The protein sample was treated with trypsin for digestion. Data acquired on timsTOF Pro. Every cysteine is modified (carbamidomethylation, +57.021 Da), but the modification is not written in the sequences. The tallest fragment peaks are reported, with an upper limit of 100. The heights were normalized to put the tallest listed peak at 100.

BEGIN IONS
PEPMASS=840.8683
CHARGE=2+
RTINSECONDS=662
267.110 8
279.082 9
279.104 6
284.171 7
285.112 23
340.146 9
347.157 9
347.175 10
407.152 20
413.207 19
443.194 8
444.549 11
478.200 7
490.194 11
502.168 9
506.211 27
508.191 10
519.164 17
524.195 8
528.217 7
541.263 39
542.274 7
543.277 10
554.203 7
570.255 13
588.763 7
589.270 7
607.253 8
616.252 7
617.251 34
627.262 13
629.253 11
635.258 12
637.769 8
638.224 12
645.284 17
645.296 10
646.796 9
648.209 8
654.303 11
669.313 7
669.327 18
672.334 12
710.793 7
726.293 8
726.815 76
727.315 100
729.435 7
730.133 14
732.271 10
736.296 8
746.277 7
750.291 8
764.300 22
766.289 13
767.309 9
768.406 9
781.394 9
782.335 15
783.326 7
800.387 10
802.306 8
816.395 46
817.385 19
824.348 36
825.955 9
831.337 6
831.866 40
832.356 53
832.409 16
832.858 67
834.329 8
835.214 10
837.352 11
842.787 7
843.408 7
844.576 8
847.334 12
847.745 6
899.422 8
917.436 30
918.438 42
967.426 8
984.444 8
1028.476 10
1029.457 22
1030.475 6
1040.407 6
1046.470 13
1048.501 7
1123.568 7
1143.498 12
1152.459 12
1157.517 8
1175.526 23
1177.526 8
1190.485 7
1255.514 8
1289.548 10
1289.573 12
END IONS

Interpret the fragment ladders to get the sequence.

Precursor at m/z 840.8683 and 2+, hence neutral mass 1679.722 Da.

The y-ion series, read from the C-terminus, with a start of 19.018 (water plus a proton):
y2 284.171: +265.153 = possibly H + K (order not shown)
y3 413.207: +129.036 = E
y4 541.263: +128.056 = Q
y5 669.327: +128.064 = Q
y6 816.395: +147.068 = F
y7 917.436: +101.041 = T
y8 1046.470: +129.034 = E
y9 1175.526: +129.056 = E
y10 1289.573: +114.047 = N
Last y ion to whole peptide (MH+): 391.16 = a gap (residues unknown)

The b ions, taken from the N-terminus, build up from a proton (1.007):
b(n) 506.211: +505.204 = a gap (residues unknown)
b(n) 635.258: +129.047 = E
b(n) 764.300: +129.042 = E

Together the steps give [gap 391.16]NEETFQQE[gap 265.153], with each open stretch written as its mass.

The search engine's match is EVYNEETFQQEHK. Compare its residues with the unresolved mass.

EVY accounts for the 391.16 gap (calc. 391.174).
HK accounts for the 265.153 gap (calc. 265.154).
Calculated mass 1679.743 Da; observed 1679.722 Da.

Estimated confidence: 0.99
Annotation: y11++ M+1 (727.315); y11++ (726.815); precursor-NH3++ M+1 (832.858); precursor-NH3++ (832.356); y6 (816.395); precursor-H2O++ (831.866); y4 (541.263); b5-H2O (617.251); y7 (917.436); b4 (506.211); y9 (1175.526); b6 (764.300); y8-NH3 (1029.457); int. YNE (407.152); y3 (413.207); y5 (669.327); y8 (1046.470); b7-H2O (847.334); b5 (635.258); y10 (1289.573); y10++ (645.296); y8-H2O (1028.476); y7-H2O (899.422); y9-H2O (1157.517); b6-H2O (746.277); y2 (284.171)